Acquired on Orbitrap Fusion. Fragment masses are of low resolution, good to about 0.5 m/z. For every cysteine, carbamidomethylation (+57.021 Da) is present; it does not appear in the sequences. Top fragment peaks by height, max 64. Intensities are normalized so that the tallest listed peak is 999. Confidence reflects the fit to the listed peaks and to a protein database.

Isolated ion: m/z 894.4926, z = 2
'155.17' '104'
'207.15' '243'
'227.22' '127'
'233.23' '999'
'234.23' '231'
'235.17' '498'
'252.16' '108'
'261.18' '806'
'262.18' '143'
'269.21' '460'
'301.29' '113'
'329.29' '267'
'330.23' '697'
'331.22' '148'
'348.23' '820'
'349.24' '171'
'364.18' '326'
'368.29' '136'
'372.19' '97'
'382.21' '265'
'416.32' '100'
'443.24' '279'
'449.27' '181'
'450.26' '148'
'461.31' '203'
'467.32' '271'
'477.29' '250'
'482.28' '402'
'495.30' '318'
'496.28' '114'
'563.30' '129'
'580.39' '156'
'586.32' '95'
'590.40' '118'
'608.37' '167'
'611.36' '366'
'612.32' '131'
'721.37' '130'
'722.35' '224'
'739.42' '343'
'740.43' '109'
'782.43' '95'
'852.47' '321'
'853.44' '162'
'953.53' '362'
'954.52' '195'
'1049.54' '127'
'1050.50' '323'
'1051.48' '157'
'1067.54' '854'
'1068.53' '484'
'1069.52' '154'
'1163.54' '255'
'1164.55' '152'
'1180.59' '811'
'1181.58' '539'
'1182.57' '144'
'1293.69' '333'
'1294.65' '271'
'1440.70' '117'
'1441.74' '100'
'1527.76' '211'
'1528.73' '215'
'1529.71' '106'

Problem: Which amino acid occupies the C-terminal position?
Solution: Lysine, K.

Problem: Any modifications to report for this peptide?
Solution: Yes, list a heavy SILAC label on K15.

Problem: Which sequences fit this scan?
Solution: IFSFLLNTLQENVNK[+8.0142] - 0.99

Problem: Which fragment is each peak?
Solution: a2 = 233.23; y9 = 1067.54; b3 = 348.23; y10 = 1180.59; b2 = 261.18; b3-H2O = 330.23; y10+i = 1181.58; y9+i = 1068.53; y2 = 269.21; y4 = 482.28; y5 = 611.36; y8 = 953.53; y6 = 739.42; y11 = 1293.69; y9-NH3 = 1050.50; y7 = 852.47; b4 = 495.30; a4 = 467.32; y11+i = 1294.65; b4-H2O = 477.29; y6-NH3 = 722.35; y13+i = 1528.73; y13 = 1527.76; y8+i = 954.52; b5 = 608.37; y7+i = 853.44; y9-NH3+i = 1051.48; a5 = 580.39; y3 = 368.29; y5+i = 612.32; b6 or y6-H2O = 721.37; b9 or y9-H2O = 1049.54; b5-H2O = 590.40; y12 = 1440.70; b4+i = 496.28; y6+i = 740.43; y2-NH3 = 252.16; y1 = 155.17; y12+i = 1441.74

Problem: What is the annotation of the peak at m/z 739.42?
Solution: m/z 739.42: y6, the last 6 residues (QENVNK), charge 1+.

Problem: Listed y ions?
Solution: y1, y2, y3, y4, y5, y6, y7, y8, y9, y10, y11, y12 and y13.